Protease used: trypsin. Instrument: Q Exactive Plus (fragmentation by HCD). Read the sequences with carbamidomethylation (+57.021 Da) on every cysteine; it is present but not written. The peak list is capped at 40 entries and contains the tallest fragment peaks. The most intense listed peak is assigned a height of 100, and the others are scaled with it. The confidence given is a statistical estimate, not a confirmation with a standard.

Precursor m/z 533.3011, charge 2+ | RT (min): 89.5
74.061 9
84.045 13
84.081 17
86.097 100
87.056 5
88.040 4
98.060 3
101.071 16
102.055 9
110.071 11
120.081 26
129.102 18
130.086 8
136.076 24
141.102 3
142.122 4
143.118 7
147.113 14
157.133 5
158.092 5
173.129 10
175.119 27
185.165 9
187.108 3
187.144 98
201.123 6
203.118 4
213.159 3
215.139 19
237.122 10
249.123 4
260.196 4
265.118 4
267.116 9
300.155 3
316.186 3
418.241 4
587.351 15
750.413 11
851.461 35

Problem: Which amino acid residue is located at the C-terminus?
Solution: Arginine, i.e. R.

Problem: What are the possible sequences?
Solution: TITYGELLR, probability 0.98

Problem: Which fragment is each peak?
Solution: y1 at 175.119, y5 at 587.351, y6 at 750.413, y7 at 851.461, b2 at 215.139, b3 at 316.186, y1-NH3 at 158.092, a1 at 74.061, a2 at 187.144, int(TY-CO) at 237.122, int(TY) at 265.118, int(GEL) at 300.155, imm. E-H2O at 84.045, imm. L/I at 86.097, imm. E at 102.055, imm. Y at 136.076